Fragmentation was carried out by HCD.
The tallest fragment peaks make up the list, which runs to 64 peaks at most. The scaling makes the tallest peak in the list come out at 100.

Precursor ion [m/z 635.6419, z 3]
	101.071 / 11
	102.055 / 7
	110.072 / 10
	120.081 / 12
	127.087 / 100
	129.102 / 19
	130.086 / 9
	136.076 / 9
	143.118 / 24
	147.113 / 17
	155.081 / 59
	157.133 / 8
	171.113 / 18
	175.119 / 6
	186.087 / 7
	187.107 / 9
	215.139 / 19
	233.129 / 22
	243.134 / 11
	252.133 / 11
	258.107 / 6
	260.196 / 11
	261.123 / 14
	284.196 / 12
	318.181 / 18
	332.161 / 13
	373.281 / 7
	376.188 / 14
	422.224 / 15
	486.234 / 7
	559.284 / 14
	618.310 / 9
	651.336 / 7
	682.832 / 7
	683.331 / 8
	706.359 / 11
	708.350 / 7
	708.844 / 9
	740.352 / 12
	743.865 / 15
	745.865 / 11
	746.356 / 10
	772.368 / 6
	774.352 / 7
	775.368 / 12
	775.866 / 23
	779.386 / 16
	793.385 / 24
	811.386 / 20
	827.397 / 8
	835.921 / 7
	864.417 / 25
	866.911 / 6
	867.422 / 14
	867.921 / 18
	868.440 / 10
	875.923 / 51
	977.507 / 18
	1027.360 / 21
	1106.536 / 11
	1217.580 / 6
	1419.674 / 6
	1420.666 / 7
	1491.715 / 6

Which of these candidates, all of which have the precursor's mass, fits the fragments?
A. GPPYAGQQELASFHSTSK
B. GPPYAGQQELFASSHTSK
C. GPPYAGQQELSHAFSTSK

Choice A, GPPYAGQQELASFHSTSK.

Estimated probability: 0.99
Assignments:
101.071	immonium Q
102.055	immonium E
110.072	immonium H
120.081	immonium F
127.087	a2
129.102	y1-H2O
130.086	y1-NH3
136.076	immonium Y
147.113	y1
155.081	b2
186.087	internal-GQ
215.139	internal-EL-CO
233.129	internal-PY-CO
243.134	internal-EL
252.133	b3
258.107	internal-QE
261.123	internal-PY
332.161	internal-PYA
422.224	y4
486.234	b5
559.284	y5
706.359	y6
745.865	y14 2+
775.368	y7-H2O
793.385	y7
827.397	y15 2+
864.417	y8
866.911	y16-H2O 2+
875.923	y16 2+
977.507	y9
1106.536	y10
1217.580	y11-NH3
1419.674	y13
1420.666	y13 isotope